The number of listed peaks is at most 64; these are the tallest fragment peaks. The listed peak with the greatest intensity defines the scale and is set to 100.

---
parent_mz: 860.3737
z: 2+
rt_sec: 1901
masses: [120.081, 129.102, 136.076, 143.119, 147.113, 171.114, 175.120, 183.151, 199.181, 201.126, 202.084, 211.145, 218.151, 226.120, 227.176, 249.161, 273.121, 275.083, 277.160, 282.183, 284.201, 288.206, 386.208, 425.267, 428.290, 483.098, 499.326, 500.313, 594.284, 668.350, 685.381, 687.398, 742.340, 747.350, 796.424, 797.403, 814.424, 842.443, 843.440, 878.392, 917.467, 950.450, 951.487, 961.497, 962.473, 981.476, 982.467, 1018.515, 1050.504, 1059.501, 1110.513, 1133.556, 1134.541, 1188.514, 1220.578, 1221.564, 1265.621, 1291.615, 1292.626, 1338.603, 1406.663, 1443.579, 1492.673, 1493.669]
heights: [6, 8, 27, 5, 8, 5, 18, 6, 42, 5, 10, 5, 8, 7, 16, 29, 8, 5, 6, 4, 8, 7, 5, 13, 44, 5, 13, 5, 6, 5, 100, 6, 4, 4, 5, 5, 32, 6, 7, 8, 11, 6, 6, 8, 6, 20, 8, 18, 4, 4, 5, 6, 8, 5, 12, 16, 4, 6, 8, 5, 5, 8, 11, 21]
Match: YIGGC(+57.02)C(+47.98)GFEPYHIR, 85%; alternatively none of these, 15%
Molecular formula: C75H106N20O23S2 | Calculated mass: 1718.7181 Da | Matched intensity: 40% | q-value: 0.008 | Order not fixed by the main ion series: Y1-I2, G3-C6, P10-Y11
Assignments: {"immonium F": 120.08, "immonium Y": 136.08, "y1": 175.12, "a2": 249.16, "GGC(+57.02) internal": 275.08, "b2": 277.16, "y2": 288.21, "y3": 425.27, "y5-NH3": 668.35, "y5": 685.38, "y6-H2O": 796.42, "y6-NH3": 797.40, "y6": 814.42, "y7": 961.50, "y8": 1018.52, "y12": 1443.58}

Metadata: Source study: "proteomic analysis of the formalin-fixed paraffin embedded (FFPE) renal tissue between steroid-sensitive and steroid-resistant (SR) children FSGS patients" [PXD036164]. Sampled organism(s): Homo sapiens. Recorded for this sample: material: kidney biopsy, formalin-fixed paraffin-embedded; clinical group: focal segmental glomerulosclerosis (children). Digestion protease: trypsin. How were the spectra acquired? On Q Exactive HF, using HCD.